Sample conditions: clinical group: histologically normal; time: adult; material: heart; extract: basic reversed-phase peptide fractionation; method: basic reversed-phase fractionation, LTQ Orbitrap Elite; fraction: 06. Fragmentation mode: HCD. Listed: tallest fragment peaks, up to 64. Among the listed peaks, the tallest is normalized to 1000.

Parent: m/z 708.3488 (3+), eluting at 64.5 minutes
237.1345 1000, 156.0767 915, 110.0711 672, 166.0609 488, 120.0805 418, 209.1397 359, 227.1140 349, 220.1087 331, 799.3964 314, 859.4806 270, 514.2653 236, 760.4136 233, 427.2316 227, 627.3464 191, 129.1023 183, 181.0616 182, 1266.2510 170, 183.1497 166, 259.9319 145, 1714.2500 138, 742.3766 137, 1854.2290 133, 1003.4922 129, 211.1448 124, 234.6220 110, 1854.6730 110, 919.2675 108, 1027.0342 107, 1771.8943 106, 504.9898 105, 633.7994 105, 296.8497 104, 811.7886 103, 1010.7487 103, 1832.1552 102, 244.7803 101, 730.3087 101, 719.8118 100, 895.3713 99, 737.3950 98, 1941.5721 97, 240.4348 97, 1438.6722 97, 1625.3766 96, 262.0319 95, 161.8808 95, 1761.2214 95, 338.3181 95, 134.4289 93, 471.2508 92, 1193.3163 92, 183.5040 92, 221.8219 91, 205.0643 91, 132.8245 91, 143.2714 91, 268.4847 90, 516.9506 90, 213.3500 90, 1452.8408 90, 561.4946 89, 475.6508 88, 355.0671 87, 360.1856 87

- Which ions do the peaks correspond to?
  imm H: 110.07
imm F: 120.08
y1: 156.08
internal PL-CO: 183.15
internal M[Oxidation]G: 205.06
a2: 209.14
internal PL: 211.14
y2: 227.11
b2: 237.13
y4: 427.23
y5: 514.27
y6: 627.35
y7: 742.38
b8: 760.41
y8: 799.40
b9: 859.48
y10: 1003.49

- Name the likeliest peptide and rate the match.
  VHPLAGQGVNM[Oxidation]GFGDISSLAH 0.99

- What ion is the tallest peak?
  m/z: 237.1345 | Ion: b2 | Description: the first 2 residues (VH), charge 1+

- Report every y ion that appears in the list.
  y1, y2, y4, y5, y6, y7, y8 and y10.

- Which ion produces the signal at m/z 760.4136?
  m/z 760.4136 is labelled b8, which refers to the first 8 residues (VHPLAGQG), charge 1+.

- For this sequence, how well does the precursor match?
  That is an error of -0.9 ppm, since the calculated m/z is 708.3495.